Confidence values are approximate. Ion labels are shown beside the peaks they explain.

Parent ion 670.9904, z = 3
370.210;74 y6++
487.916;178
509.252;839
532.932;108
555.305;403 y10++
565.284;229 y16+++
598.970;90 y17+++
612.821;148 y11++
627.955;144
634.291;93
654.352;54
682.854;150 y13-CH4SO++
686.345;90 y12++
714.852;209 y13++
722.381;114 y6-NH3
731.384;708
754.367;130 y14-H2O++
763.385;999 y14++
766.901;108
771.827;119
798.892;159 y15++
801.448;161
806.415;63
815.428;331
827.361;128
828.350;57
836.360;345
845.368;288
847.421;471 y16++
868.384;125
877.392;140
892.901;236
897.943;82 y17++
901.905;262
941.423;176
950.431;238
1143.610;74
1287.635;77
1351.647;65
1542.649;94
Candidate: SETPAPGM(+15.99)N(+0.98)GAIEVPRPDR
Certainty: 95%
Modified residues: oxidation on M8 and deamidation on N9; Chemical formula: C83H135N25O31S; Explained intensity: 39%; Neutral mass: 2009.949 Da; Order taken from the database: S1-E2, G10-E13, V14-R19

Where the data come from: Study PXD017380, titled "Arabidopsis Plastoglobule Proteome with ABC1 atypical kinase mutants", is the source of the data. The biological material was derived from Arabidopsis thaliana. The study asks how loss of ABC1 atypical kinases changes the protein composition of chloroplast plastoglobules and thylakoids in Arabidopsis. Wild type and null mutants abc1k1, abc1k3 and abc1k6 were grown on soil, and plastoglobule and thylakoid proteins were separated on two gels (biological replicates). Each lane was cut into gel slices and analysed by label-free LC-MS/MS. Proteins were cut into peptides with trypsin. Acquisition instrument: Q Exactive.